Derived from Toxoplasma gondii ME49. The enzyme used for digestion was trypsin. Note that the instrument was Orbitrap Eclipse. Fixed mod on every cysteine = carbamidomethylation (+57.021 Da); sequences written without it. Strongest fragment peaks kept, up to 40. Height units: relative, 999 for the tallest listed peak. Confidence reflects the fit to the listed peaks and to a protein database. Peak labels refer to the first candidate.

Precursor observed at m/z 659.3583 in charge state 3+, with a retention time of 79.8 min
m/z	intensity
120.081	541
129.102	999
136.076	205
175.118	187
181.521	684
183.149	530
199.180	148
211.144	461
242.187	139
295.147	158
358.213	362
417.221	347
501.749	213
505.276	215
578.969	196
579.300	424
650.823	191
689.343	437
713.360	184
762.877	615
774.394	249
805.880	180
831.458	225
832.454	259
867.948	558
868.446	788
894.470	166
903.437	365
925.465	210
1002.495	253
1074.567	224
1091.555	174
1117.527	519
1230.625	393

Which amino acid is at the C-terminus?
R = arginine.

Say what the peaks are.
m/z 175.118: y1
m/z 417.221: y4
m/z 774.394: y7
m/z 903.437: y8
m/z 1002.495: y9
m/z 501.749: y9(2+)
m/z 1117.527: y10
m/z 1230.625: y11
m/z 689.343: y12(2+)
m/z 762.877: y13(2+)
m/z 867.948: y15(2+)
m/z 578.969: y15(3+)
m/z 242.187: b2
m/z 183.149: LP-CO internal
m/z 211.144: LP internal
m/z 295.147: FF internal
m/z 358.213: PLF internal
m/z 120.081: Imm-F
m/z 868.446: y15(2+) 13C

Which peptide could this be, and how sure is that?
KLPLFFIDVEDNKGQGR
ID confidence: secure
Alternative assignments: none close